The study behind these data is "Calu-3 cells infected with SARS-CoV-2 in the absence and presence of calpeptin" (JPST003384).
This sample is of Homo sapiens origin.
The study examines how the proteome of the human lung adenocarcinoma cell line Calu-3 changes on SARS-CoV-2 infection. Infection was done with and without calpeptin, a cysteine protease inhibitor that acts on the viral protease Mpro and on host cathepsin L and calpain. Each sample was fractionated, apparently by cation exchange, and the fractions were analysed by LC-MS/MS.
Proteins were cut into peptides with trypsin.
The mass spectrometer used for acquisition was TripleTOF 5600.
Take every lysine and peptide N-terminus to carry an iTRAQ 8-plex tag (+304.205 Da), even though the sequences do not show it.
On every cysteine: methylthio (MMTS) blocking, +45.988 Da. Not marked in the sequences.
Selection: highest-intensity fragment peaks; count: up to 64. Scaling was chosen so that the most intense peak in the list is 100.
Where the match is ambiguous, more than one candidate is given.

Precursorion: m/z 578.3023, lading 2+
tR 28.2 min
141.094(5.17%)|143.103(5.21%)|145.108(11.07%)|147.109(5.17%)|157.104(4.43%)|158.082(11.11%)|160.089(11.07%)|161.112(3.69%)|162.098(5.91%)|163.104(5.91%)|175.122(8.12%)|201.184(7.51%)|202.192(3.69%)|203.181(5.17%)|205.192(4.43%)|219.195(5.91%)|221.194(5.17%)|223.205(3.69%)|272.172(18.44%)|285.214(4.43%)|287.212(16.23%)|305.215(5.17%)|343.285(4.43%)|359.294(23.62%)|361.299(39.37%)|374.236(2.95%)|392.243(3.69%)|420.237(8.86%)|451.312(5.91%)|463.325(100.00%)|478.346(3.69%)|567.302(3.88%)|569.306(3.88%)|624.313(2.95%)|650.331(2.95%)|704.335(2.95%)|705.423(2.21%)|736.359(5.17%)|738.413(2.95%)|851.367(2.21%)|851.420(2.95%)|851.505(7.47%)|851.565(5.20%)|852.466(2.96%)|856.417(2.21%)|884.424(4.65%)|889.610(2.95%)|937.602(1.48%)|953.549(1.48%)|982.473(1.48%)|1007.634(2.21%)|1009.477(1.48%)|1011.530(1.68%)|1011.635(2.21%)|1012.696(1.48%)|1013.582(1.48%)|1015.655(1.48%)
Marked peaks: 272.172: y2+, 420.237: b1+, 175.122: y1+, 736.359: y6+, 884.424: b5+, 567.302: b2+, 392.243: a1+, 650.331: b3-H2O+
Shortlist:
* DFTSEPR - 90%
PTMs: only the fixed ones
Formula: C43[13C]7H78N13[15N]O17
Calculated mass: 1154.5875 Da
Precursor error: +2.2 ppm
Matched intensity: 13%
Bond coverage: 4 of 6
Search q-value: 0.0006
Measured neutral mass: 1154.590 Da